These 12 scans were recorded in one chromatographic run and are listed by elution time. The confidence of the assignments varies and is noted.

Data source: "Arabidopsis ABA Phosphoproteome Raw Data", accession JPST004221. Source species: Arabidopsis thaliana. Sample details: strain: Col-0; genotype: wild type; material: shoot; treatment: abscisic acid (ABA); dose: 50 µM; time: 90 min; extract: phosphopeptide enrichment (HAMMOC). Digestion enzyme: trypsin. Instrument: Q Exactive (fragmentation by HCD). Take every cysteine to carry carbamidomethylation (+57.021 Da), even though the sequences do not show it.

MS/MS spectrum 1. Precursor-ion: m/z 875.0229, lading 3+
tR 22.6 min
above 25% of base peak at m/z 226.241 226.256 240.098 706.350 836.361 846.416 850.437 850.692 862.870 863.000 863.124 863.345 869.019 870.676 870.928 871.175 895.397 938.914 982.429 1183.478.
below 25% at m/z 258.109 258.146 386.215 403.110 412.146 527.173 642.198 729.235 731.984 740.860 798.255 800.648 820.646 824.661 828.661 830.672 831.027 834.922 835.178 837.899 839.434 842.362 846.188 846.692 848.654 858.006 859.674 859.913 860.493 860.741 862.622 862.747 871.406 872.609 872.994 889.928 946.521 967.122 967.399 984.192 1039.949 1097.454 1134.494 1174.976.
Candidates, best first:
- EQGDDDSSPNS[+79.9663]PNDRTESSHLQK (confidence 0.85)
Chemical formula: C99H156N33O49P; Cleavages seen: 7 of 22; Observed mass: 2622.047 Da; Residues the ladder does not order: E1-Q2, G3-D4, P9-S11, P12-K23
Matched peaks: 869.019: precursor-H2O+++ | 895.397: y(15)++ | 846.416: y(15)-H3PO4++ | 706.350: y(12)++ | 240.098: b(2)-H2O+ | 982.429: y(17)++ | 1183.478: y(21)++ | 938.914: y(16)++ | 1134.494: y(21)-H3PO4++ | 1097.454: y(19)++ | 1039.949: y(18)++ | 642.198: b(6)-H2O+ | 527.173: b(5)-H2O+ | 889.928: y(16)-H3PO4++ | 729.235: b(7)-H2O+ | 258.109: b(2)+ | 258.146: y(2)-NH3+ | 740.860: y(13)-H3PO4++ | 412.146: b(4)-H2O+ | 1174.976: y(21)-NH3++ | 403.110: int. GDDD | 842.362: precursor-H3PO4+++

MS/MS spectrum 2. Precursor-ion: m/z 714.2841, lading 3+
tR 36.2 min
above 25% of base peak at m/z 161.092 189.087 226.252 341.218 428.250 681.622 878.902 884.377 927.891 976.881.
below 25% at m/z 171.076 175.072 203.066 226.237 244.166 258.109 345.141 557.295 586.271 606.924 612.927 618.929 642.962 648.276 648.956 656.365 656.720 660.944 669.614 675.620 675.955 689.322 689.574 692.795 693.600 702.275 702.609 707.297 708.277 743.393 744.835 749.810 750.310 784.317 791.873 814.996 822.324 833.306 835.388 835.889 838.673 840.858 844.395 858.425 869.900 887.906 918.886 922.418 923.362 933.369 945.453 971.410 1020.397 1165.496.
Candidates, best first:
- TSSSLS[+79.9663]DRS[+79.9663]DSDSVESPPK (confidence 0.90)
- TSSSLS[+79.9663]DRSDS[+79.9663]DSVESPPK (confidence 0.10)
Chemical formula: C78H131N23O43P2; Cleavages seen: 13 of 18; Observed mass: 2139.830 Da; Residues the ladder does not order: S4-L5, D7-D10, P18-K19
Matched peaks for the first candidate: 927.891: y(17)-H3PO4++ | 161.092: a(2)+ | 189.087: b(2)+ | 341.218: y(3)+ | 681.622: precursor-H3PO4+++ | 976.881: y(17)++ | 884.377: y(16)-H3PO4++ | 428.250: y(4)+ | 743.393: y(7)+ | 840.858: y(15)-H3PO4++ | 784.317: y(14)-H3PO4++ | 557.295: y(5)+ | 258.109: b(3)-H2O+ | 708.277: precursor-H2O+++ | 971.410: y(18)-H3PO4++ | 171.076: b(2)-H2O+ | 244.166: y(2)+ | 833.306: y(14)++ | 933.369: y(16)++ | 345.141: b(4)-H2O+ | 945.453: y(9)+ | 858.425: y(8)+ | 1020.397: y(18)++ | 656.365: y(6)+ | 750.310: y(13)++ isotope | 175.072: int. SS | 203.066: int. DS | 749.810: y(13)++

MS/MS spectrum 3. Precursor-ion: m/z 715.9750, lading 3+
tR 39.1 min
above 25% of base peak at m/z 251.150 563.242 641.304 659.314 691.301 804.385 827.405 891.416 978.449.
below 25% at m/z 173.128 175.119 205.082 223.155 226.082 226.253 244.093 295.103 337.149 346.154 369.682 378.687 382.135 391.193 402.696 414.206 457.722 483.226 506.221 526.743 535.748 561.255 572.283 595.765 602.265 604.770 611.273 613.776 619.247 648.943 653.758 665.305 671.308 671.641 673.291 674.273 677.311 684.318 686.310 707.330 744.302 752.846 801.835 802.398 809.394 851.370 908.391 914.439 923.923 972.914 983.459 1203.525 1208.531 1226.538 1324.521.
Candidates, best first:
- HITYGSPASS[+79.9663]SSSIQGDSER (confidence 0.55)
- HITYGSPASSS[+79.9663]SSIQGDSER (confidence 0.45)
Observed mass: 2144.903 Da
Matched peaks for the first candidate: 691.301: y(6)+ | 563.242: y(5)+ | 659.314: b(6)+ | 827.405: b(8)+ | 891.416: y(8)+ | 641.304: b(6)-H2O+ | 804.385: y(7)+ | 251.150: b(2)+ | 978.449: y(9)+ | 391.193: y(3)+ | 223.155: a(2)+ | 378.687: b(7)++ | 414.206: b(8)++ | 369.682: b(7)-H2O++ | 674.273: y(6)-NH3+ | 1324.521: b(13)-H2O+ | 175.119: y(1)+ | 337.149: y(6)-H2O++ | 535.748: b(11)-H3PO4++ | 346.154: y(6)++ | 744.302: y(14)++ | 611.273: y(12)-H3PO4++ | 914.439: b(9)+ | 457.722: b(9)++ | 402.696: y(7)++ | 506.221: y(4)+ | 983.459: b(10)-H3PO4+ | 572.283: b(5)+ | 619.247: b(12)-H2O++ | 809.394: b(8)-H2O+ | 673.291: y(6)-H2O+

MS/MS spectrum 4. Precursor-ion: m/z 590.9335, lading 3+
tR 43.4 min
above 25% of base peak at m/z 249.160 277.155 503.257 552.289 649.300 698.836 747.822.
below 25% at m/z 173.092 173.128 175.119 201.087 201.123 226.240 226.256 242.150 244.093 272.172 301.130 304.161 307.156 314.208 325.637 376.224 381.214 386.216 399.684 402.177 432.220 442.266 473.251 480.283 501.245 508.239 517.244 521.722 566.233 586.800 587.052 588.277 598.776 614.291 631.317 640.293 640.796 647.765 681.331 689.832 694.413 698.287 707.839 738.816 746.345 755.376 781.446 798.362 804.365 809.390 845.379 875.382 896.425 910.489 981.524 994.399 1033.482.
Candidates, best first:
- YLVTYHSQEPS[+79.9663]NPR (confidence 0.95)
Chemical formula: C75H112N21O27P; Cleavages seen: 10 of 13; Observed mass: 1769.779 Da; Residues the ladder does not order: S7-E9, P10-S11
Matched peaks: 249.160: a(2)+ | 698.836: y(12)-H3PO4++ | 747.822: y(12)++ | 277.155: b(2)+ | 649.300: y(11)-H3PO4++ | 552.289: y(5)-H3PO4+ | 173.128: int. VT-CO | 896.425: y(8)-H3PO4+ | 517.244: y(9)-H3PO4++ | 755.376: y(13)-H3PO4++ | 201.123: int. VT | 698.287: y(11)++ | 598.776: y(10)-H3PO4++ | 272.172: y(2)+ | 175.119: y(1)+ | 804.365: y(13)++ | 681.331: y(6)-H3PO4+ | 325.637: y(5)++ | 809.390: y(7)-H3PO4+ | 566.233: y(9)++ | 1033.482: y(9)-H3PO4+ | 994.399: y(8)+ | 314.208: int. LVT | 402.177: int. TYH | 501.245: int. VTYH | 647.765: y(10)++ | 738.816: y(12)-H2O++ | 301.130: int. YH | 376.224: b(3)+ | 386.216: y(3)+

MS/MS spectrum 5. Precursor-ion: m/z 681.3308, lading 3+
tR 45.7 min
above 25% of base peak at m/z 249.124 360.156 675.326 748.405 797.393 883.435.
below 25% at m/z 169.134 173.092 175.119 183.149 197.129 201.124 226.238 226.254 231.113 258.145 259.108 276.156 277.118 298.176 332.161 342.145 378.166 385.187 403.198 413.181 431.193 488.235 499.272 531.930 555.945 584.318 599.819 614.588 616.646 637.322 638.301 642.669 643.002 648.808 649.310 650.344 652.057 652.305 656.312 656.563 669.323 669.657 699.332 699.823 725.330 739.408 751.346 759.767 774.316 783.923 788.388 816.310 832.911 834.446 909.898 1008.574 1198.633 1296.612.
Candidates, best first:
- EFTAPVTPVKEEKT[+79.9663]EEK (confidence 0.90)
Chemical formula: C87H141N20O34P; Cleavages seen: 6 of 16; Observed mass: 2040.971 Da; Residues the ladder does not order: E1-F2, P5-V6, P8-E15, E16-K17
Matched peaks: 797.393: y(13)++ | 748.405: y(13)-H3PO4++ | 249.124: a(2)+ | 360.156: b(3)-H2O+ | 675.326: precursor-H2O+++ | 883.435: y(15)++ | 832.911: y(14)++ | 834.446: y(15)-H3PO4++ | 488.235: y(4)-H3PO4+ | 298.176: int. PVT | 277.118: b(2)+ | 699.332: y(11)++ | 259.108: b(2)-H2O+ | 431.193: b(4)-H2O+ | 783.923: y(14)-H3PO4++ | 169.134: int. PV-CO | 197.129: int. PV | 650.344: y(11)-H3PO4++ | 599.819: y(10)-H3PO4++ | 1198.633: y(10)-H3PO4+ | 378.166: b(3)+ | 1296.612: y(10)+ | 648.808: y(10)++ | 276.156: y(2)+ | 788.388: y(13)-H2O++ | 201.124: int. VT | 258.145: y(2)-H2O+ | 173.092: int. TA

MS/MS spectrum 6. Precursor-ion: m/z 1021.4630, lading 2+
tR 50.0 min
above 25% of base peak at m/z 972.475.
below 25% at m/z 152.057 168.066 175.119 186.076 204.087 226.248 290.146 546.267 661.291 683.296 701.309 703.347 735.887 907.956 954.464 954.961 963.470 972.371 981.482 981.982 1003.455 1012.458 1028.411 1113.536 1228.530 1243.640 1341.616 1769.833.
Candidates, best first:
- ESQEQVLSLSAS[+79.9663]QREDR (confidence 0.50)
- ESQEQVLSLS[+79.9663]ASQREDR (confidence 0.40)
- ESQEQVLS[+79.9663]LSASQREDR (confidence 0.05)
Observed mass: 2040.911 Da
Matched peaks for the first candidate: 972.475: precursor-H3PO4++ | 1012.458: precursor-H2O++ | 175.119: y(1)+ | 1228.530: y(10)+ | 1769.833: b(16)-H3PO4+ | 907.956: y(16)-H3PO4++ | 1341.616: y(11)+ | 735.887: y(13)-H3PO4++ | 1028.411: y(8)+ | 290.146: y(2)+ | 701.309: b(6)+ | 683.296: b(6)-H2O+ | 703.347: y(5)+ | 1243.640: y(11)-H3PO4+

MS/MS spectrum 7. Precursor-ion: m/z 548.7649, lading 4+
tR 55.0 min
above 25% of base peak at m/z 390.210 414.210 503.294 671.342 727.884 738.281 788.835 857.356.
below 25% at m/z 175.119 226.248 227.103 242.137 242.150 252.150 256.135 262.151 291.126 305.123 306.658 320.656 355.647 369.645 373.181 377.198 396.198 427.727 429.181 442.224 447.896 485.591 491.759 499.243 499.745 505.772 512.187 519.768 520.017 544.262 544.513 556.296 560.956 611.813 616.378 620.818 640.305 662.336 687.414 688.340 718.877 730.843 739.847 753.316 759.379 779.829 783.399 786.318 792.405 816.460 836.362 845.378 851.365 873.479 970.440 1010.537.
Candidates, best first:
- TRSS[+79.9663]PELTETHGEALLQSR (confidence 0.70)
- TRS[+79.9663]SPELTETHGEALLQSR (confidence 0.25)
Observed mass: 2191.030 Da
Matched peaks for the first candidate: 671.342: y(12)++ | 727.884: y(13)++ | 738.281: b(6)+ | 414.210: y(11)+++ | 390.210: y(3)+ | 503.294: y(4)+ | 788.835: b(14)++ | 873.479: y(8)+ | 620.818: y(11)++ | 544.513: precursor-NH3++++ | 556.296: y(10)++ | 845.378: b(15)++ | 505.772: y(9)++ | 544.262: precursor-H2O++++ | 369.645: b(6)++ | 320.656: b(6)-H3PO4++ | 640.305: b(6)-H3PO4+ | 783.399: y(14)-H2O++ | 262.151: y(2)+ | 377.198: b(7)-H3PO4++ | 256.135: b(5)-H3PO4++ | 252.150: y(4)++ | 687.414: y(6)+ | 753.316: b(13)++ | 779.829: b(14)-H2O++ | 718.877: y(13)-H2O++ | 611.813: y(11)-H2O++ | 792.405: y(14)++ | 242.150: int. LQ | 560.956: y(15)+++ | 616.378: y(5)+ | 851.365: b(7)+ | 305.123: b(5)++ | 739.847: b(14)-H3PO4++ | 512.187: b(4)+ | 662.336: y(12)-H2O++ | 1010.537: y(9)+ | 485.591: y(13)+++ | 816.460: y(7)+ | 227.103: int. PE | 175.119: y(1)+ | 373.181: y(3)-NH3+ | 447.896: y(12)+++

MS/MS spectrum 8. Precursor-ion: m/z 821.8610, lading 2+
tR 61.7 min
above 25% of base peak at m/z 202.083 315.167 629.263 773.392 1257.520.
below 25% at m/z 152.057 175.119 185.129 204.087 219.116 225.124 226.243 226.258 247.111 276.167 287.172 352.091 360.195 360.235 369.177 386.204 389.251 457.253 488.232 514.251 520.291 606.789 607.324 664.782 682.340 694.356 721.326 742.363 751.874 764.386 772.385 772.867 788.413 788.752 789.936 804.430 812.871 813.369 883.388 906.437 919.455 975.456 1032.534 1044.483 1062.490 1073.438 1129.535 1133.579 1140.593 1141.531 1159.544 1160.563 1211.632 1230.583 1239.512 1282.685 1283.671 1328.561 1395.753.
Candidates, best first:
- SNIAPSS[+79.9663]PDSSMLTR (confidence 0.99)
Chemical formula: C63H108N19O28PS; Cleavages seen: 11 of 14; Observed mass: 1641.707 Da; Residues the ladder does not order: S1-N2, P5-S6, P8-D9
Matched peaks: 629.263: y(11)++ | 1257.520: y(11)+ | 315.167: b(3)+ | 202.083: b(2)+ | 1159.544: y(11)-H3PO4+ | 664.782: y(12)++ | 386.204: b(4)+ | 906.437: y(8)+ | 488.232: y(9)-H3PO4++ | 1328.561: y(12)+ | 694.356: y(6)+ | 175.119: y(1)+ | 287.172: a(3)+ | 1230.583: y(12)-H3PO4+ | 352.091: int. PSS[+79.9663] | 721.326: y(13)++ | 520.291: y(4)+ | 1062.490: y(10)-H3PO4+ | 1073.438: y(9)+ | 975.456: y(9)-H3PO4+ | 607.324: y(5)+ | 369.177: b(4)-NH3+ | 1239.512: y(11)-H2O+ | 276.167: y(2)+ | 185.129: int. IA | 389.251: y(3)+ | 772.867: precursor-H3PO4++

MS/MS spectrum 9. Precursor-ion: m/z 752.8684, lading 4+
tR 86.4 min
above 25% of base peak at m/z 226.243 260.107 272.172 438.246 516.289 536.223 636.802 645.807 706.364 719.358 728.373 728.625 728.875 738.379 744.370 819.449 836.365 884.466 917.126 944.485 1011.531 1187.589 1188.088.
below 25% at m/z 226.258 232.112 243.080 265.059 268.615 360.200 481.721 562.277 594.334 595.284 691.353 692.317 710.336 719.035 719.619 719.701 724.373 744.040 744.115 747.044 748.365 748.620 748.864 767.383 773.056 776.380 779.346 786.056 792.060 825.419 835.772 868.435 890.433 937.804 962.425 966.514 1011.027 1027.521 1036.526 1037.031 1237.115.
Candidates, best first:
- VCFFAHKPEELRPLYPSTGSGVPS[+79.9663]PR (confidence 0.90)
Chemical formula: C133H203N36O40PS; Cleavages seen: 10 of 25; Observed mass: 3007.444 Da; Residues the ladder does not order: V1-C2, F3-K7, P8-Y15, P16-S17, P23-S24, P25-R26
Matched peaks: 438.246: y(4)-H3PO4+ | 272.172: y(2)+ | 536.223: y(4)+ | 1188.088: b(21)++ isotope | 728.625: precursor-H3PO4++++ isotope | 728.875: precursor-H3PO4++++ 2nd isotope | 944.485: b(15)++ | 728.373: precursor-H3PO4++++ | 1187.589: b(21)++ | 260.107: b(2)+ | 1011.531: y(19)-H3PO4++ isotope | 836.365: y(8)+ | 917.126: y(24)+++ | 748.620: precursor-NH3++++ | 268.615: y(4)++ | 1037.031: b(17)++ isotope | 748.864: precursor-NH3++++ isotope | 1011.027: y(19)-H3PO4++ | 594.334: y(6)-H3PO4+ | 748.365: precursor-H2O++++ | 692.317: y(6)+ | 232.112: a(2)+ | 890.433: b(7)+ | 779.346: y(7)+ | 792.060: b(21)+++ | 1237.115: b(22)++ | 1036.526: b(17)++ | 773.056: b(20)+++ | 691.353: b(17)+++ | 1027.521: b(17)-H2O++ | 265.059: int. PS[+79.9663] | 744.040: b(19)+++

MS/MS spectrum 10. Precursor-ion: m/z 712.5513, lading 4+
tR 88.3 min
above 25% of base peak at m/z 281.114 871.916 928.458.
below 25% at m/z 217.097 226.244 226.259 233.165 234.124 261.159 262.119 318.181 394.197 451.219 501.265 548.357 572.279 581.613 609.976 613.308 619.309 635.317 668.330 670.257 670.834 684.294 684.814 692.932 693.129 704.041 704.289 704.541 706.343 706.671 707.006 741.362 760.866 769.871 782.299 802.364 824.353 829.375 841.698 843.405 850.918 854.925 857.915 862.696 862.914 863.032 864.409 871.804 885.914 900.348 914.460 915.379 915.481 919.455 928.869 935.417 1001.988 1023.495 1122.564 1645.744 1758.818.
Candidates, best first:
- NFDDTM[+15.9949]THGGYSDHMVCAEDFIIR (confidence 0.80)
- NFDDTMTHGGYSDHM[+15.9949]VCAEDFIIR (confidence 0.10)
Observed mass: 2846.176 Da
Matched peaks for the first candidate: 863.032: y(22)+++ isotope | 234.124: a(2)+ | 862.696: y(22)+++ | 1023.495: y(8)+ | 262.119: b(2)+ | 1122.564: y(9)+ | 824.353: y(21)+++ | 548.357: y(4)+ | 935.417: y(16)++

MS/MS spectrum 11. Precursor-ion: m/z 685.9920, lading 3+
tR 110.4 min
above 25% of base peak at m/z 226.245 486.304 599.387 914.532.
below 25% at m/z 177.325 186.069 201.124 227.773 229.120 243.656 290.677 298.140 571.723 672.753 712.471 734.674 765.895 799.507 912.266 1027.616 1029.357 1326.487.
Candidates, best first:
- S[+79.9663]SGSGEGNSSVLDSIIPLTR (confidence 0.25)
- SS[+79.9663]GSGEGNSSVLDSIIPLTR (confidence 0.20)
- SSGS[+79.9663]GEGNSSVLDSIIPLTR (confidence 0.20)
- SSGSGEGNS[+79.9663]SVLDSIIPLTR (confidence 0.15)
Observed mass: 2054.954 Da
Matched peaks for the first candidate: 486.304: y(4)+ | 599.387: y(5)+ | 914.532: y(8)+ | 712.471: y(6)+ | 799.507: y(7)+ | 1029.357: b(11)+ | 201.124: int. SI | 1326.487: b(14)-H2O+ | 1027.616: y(9)+ | 243.656: y(4)++ | 229.120: int. LD

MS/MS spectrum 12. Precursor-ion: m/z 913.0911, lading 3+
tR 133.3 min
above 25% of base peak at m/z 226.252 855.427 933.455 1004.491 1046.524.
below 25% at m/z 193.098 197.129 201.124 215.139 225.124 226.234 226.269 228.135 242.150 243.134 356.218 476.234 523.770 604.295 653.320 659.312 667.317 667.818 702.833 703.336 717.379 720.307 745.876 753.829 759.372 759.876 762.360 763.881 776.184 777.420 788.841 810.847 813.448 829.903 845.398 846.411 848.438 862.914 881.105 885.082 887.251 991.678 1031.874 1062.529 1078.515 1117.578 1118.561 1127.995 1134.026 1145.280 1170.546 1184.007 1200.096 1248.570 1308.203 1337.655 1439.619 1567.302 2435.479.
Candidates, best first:
- EILQS[+79.9663]ESFKEEGYLASELQEAEK (confidence 0.60)
- EILQSES[+79.9663]FKEEGYLASELQEAEK (confidence 0.35)
Observed mass: 2736.251 Da
Matched peaks for the first candidate: 1004.491: y(9)+ | 933.455: y(8)+ | 215.139: a(2)+ | 243.134: b(2)+ | 1117.578: y(10)+ | 1078.515: y(19)-H3PO4++ | 604.295: y(5)+ | 717.379: y(6)+ | 1439.619: b(12)-H2O+ | 225.124: b(2)-H2O+ | 1337.655: y(12)+ | 356.218: b(3)+ | 810.847: b(13)++ | 720.307: b(12)-H2O++ | 476.234: y(4)+